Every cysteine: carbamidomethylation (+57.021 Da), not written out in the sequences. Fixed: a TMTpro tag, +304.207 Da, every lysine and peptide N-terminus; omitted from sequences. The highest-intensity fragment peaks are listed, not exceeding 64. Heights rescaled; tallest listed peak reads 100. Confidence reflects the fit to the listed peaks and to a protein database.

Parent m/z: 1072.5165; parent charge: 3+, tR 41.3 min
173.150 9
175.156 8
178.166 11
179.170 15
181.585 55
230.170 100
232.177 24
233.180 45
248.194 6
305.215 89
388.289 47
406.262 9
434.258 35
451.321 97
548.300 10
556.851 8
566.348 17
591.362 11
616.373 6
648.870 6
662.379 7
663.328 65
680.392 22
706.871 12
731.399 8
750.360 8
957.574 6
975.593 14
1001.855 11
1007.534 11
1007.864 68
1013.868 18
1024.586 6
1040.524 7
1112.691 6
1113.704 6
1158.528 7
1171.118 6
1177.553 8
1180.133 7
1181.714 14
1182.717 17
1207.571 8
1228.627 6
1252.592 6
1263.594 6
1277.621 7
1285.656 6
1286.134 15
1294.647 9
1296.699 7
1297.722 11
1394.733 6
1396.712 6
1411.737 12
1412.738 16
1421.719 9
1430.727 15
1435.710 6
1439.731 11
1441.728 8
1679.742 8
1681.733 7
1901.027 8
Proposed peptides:
1. ENDSKNDS(+79.97)ENDS(+79.97)KNDK	0.99
Chemical formula: C101[13C]28H213N27[15N]8O54P2 | Calculated monoisotopic mass: 3214.5175 Da | Precursor mass error: +3.2 ppm | Bonds covered: 10 of 15 | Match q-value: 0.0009 | Species: Plasmodium falciparum | Observed mass: 3214.528 Da
Ion assignments:
305.215 cleaved tag
406.262 a1
434.258 b1
451.321 y1
548.300 b2
556.851 y4 2+
566.348 y2
591.362 y5-H3PO4 2+
648.870 y6-H3PO4 2+
662.379 y3-H2O
663.328 b3
680.392 y3
750.360 b4
1112.691 y4
1113.704 y4 M+1
1181.714 y5-H3PO4
1182.717 y5-H3PO4 M+1
1296.699 b6
1411.737 b7
1412.738 b7 M+1

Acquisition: Taxonomy: Plasmodium falciparum 3D7. Saponin-lysed schizonts, urea extraction, LysC/trypsin digestion, TMTpro 18-plex labelling, SMOAC (TiO2 and Fe-NTA) phosphopeptide enrichment, high-pH reversed-phase fractionation; nanoLC on 50 cm EASY-Spray column, Orbitrap DDA with HCD MS2 and SPS MS3. Sample conditions: strain: 3D7; material: schizonts; treatment: compound 2 for 2 h then washout for 15 min; extract: phosphopeptides (SMOAC TiO2 and Fe-NTA), high pH reversed-phase fraction; tmt mix: PKG-GFP control, pkg T695A and pkg T695E lines (rapamycin treated), 3 biological x 2 technical replicates; fraction: 4. Proteolysis: trypsin. MS/MS on Orbitrap Eclipse, fragmentation by HCD.